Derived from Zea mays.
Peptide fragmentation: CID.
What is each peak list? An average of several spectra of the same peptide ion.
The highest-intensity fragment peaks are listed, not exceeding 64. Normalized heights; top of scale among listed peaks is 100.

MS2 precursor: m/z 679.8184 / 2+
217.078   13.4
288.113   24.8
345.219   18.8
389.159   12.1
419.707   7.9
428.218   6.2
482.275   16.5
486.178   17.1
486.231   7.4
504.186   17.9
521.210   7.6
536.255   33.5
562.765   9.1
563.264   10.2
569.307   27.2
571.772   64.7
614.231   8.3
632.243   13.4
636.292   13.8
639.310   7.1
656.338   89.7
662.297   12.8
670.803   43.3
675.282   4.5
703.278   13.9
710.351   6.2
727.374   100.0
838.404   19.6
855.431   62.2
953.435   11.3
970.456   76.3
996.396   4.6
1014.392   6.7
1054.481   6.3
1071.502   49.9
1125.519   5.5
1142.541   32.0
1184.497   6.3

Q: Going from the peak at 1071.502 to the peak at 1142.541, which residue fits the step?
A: gap=71.039; residue=alanine (A); residue mass=71.037

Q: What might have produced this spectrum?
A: SEATDQASSHGIR - confident, 99%

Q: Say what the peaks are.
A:
mz,ion
217.078,b2
288.113,b3
345.219,y3
389.159,b4
419.707,y8-NH3 2+
428.218,y8 2+
482.275,y4
486.178,b5-H2O
504.186,b5
536.255,y10 2+
562.765,y11-H2O 2+
563.264,y11-NH3 2+
569.307,y5
571.772,y11 2+
614.231,b6-H2O
632.243,b6
636.292,y12 2+
639.310,y6-NH3
656.338,y6
670.803,precursor-H2O 2+
675.282,a7
703.278,b7
710.351,y7-NH3
727.374,y7
838.404,y8-NH3
855.431,y8
953.435,y9-NH3
970.456,y9
1014.392,b10
1054.481,y10-NH3
1071.502,y10
1125.519,y11-NH3
1142.541,y11
1184.497,b12

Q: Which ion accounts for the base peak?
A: The ion y7 gives the peak at m/z 727.374; it corresponds to the last 7 residues (ASSHGIR), charge 1+.